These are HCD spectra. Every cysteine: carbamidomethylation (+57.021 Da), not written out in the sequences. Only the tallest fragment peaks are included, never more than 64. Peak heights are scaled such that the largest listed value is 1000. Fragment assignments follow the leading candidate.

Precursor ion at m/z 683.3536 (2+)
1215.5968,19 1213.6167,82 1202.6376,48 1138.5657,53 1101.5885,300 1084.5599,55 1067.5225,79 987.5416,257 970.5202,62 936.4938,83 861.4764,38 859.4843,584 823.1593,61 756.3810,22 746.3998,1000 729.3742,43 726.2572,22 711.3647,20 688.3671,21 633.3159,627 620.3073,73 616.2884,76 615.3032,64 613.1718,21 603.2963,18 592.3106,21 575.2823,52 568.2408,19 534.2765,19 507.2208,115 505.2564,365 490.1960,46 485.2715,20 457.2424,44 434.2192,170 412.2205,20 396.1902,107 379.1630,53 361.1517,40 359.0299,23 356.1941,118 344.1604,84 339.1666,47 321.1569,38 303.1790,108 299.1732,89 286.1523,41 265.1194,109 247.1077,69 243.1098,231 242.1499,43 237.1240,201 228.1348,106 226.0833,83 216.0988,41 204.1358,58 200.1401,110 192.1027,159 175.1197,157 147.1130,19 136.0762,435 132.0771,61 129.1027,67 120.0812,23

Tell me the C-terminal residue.
R, arginine.

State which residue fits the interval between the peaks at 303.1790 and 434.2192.
The two peaks differ by 131.0402; this matches methionine (M), residue mass 131.0405.

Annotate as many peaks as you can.
746.3998 → y6
633.3159 → y5
859.4843 → y7
136.0762 → immonium Y
505.2564 → y4
1101.5885 → y9
987.5416 → y8
243.1098 → int NQ
237.1240 → a2
434.2192 → y3
175.1197 → y1
356.1941 → int NQL
507.2208 → b4
265.1194 → b2
303.1790 → y2
344.1604 → int TNQ
616.2884 → y5-NH3
620.3073 → b5
247.1077 → b2-H2O
970.5202 → y8-NH3
1084.5599 → y9-NH3
379.1630 → b3
1202.6376 → y10
490.1960 → b4-NH3
457.2424 → int TNQL
729.3742 → y6-NH3
242.1499 → int QL
286.1523 → y2-NH3
216.0988 → int TN
361.1517 → b3-H2O
592.3106 → a5

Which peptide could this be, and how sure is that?
1. YTNQLLQAMQR - 0.99

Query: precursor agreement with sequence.
That is an error of +4.1 ppm, since the calculated m/z is 683.3508.

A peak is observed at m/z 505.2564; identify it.
The peak at m/z 505.2564 is assigned to y4, which represents the last 4 residues (AMQR), charge 1+.

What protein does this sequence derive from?
DCC-interacting protein 13-beta (APPL2, Q8NEU8), residues 36 to 46.

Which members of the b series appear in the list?
b2, b3, b4 and b5.